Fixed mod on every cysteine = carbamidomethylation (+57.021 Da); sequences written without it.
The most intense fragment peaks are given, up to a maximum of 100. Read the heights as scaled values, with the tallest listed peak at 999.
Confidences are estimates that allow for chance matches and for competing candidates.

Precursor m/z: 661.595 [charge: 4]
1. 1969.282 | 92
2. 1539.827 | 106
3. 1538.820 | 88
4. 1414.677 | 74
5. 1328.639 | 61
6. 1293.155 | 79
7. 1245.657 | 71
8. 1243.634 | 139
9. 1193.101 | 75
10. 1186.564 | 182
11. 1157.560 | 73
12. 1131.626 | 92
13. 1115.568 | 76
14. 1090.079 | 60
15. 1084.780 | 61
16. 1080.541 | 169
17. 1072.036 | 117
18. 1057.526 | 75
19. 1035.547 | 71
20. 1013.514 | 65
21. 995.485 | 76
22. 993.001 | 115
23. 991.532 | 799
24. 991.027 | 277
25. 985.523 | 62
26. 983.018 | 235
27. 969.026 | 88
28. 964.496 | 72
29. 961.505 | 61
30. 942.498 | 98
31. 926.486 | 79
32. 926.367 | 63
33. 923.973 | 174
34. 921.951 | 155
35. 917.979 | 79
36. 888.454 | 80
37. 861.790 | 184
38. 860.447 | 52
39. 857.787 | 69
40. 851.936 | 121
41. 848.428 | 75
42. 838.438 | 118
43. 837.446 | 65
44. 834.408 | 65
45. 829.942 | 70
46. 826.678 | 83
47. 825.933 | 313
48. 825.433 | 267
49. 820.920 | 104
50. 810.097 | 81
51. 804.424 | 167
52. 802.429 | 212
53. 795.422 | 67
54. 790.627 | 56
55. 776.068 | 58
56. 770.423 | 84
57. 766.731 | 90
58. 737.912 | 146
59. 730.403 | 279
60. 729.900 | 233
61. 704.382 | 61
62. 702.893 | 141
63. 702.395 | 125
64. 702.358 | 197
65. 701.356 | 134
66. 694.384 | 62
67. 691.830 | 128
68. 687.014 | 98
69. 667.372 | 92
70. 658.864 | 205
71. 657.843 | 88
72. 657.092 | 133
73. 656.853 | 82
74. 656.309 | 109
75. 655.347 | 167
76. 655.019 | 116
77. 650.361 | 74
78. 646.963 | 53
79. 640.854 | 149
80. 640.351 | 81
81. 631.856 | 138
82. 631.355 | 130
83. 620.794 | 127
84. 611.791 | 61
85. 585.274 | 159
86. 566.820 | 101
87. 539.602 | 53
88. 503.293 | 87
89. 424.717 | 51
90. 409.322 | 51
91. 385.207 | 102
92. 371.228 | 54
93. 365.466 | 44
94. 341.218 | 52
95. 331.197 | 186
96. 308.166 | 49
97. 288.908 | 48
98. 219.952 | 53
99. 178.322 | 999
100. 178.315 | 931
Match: DTLRVPDAGDEAAAWVSAFIGKPTR
Assignment confidence: 0.99
Modifications: none
Molecular formula: C117H183N33O37
Explained intensity: 34%
Residues the ladder does not order: D1-T2, P6-D7, W15-V16, S17-A18, I20-G21, K22-P23
Fragment annotation: y11++ at 631.355 | y13++ at 702.395 | y14++ at 737.912 | y15++ at 802.429 | y17++ at 888.454 | y18++ at 923.973 | y20+++ at 687.014 | z12++ at 658.864 | z13++ at 694.384 | z14++ at 729.900 | z16++ at 851.936 | z22+++ at 766.731 | z23+++ at 804.424 | b11++ at 585.274 | b12++ at 620.794 | b13++ at 656.309 | b14++ at 691.830 | b16++ at 834.408 | b21++ at 1072.036 | c4 at 503.293 | c9 at 942.498 | c10 at 1057.526 | c11 at 1186.564 | c13 at 1328.639 | c18++ at 921.951 | c19++ at 995.485 | c21++ at 1080.541 | c23++ at 1193.101 | c24++ at 1243.634 | b12-H2O++ at 611.791 | p-H2O++++ at 657.092 | y11++ isotope at 631.856 | y13++ isotope at 702.893 | z14++ isotope at 730.403
Apparently also in the isolation window: LGVAPLTSMFLFGANQPSK, 3+, precursor 660.02. Ions: y3 at 331.197 | b4 at 341.218 | y7 at 701.356 | y8 at 848.428 | y9 at 961.505

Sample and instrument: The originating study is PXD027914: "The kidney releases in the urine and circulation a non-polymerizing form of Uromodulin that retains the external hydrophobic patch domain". The sample: organism: Homo sapiens; method: Orbitrap Fusion Lumos, trypsin digest, EThcD. Proteolysis was carried out with trypsin. The method of fragmentation was EThcD.